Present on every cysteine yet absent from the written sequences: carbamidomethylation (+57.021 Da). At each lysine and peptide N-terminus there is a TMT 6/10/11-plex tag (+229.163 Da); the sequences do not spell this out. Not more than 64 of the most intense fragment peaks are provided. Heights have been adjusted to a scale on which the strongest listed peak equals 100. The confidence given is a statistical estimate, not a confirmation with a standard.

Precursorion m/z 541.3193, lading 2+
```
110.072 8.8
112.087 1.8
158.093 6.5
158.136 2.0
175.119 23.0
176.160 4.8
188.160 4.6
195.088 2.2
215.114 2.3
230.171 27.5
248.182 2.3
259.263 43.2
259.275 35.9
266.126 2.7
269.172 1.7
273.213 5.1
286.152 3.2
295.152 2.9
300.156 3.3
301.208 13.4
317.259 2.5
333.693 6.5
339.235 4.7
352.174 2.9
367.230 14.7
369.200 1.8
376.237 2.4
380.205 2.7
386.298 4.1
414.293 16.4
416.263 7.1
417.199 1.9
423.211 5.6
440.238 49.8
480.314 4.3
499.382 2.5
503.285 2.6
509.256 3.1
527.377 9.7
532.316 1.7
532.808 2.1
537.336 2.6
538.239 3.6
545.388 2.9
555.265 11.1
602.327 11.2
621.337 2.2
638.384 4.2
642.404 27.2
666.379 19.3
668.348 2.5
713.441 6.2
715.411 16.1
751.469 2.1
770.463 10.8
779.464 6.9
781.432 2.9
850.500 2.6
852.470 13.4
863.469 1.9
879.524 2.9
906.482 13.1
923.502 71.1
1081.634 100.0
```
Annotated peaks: y1 (175.119) | y4 (416.263) | y6 (602.327) | y7 (715.411) | b1 (367.230) | b2 (480.314) | b3 (537.336) | b4 (666.379) | b4 2+ (333.693) | b5 (779.464) | b6 (850.500) | y1-NH3 (158.093) | y2-NH3 (215.114) | y3-NH3 (286.152) | a1 (339.235) | a4 (638.384) | a5 (751.469) | prec-H2O 2+ (532.316) | prec-NH3 2+ (532.808) | prec (1081.634) | int(IGE) (300.156) | imm. H (110.072) | imm. R-NH3 (112.087) | cleaved tag (230.171)
Best hit: HIGEIAGR (99%)
Calculated monoisotopic mass: 1080.6243 Da | Error: -0.2 ppm | Intensity explained: 41% | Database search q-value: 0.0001 | From protein: Putative aldehyde dehydrogenase AldY (aldY, P94358) | Taxon: Bacillus subtilis | Precursor neutral mass: 1080.624 Da

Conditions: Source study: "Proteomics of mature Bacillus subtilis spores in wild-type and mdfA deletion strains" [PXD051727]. The sample was obtained from Bacillus subtilis PY79. Recorded for this sample: strain: PY79; material: mature spores; extract: high pH reversed-phase peptide fraction; fraction: 3. Proteolysis: trypsin. Acquisition was done on Orbitrap Fusion.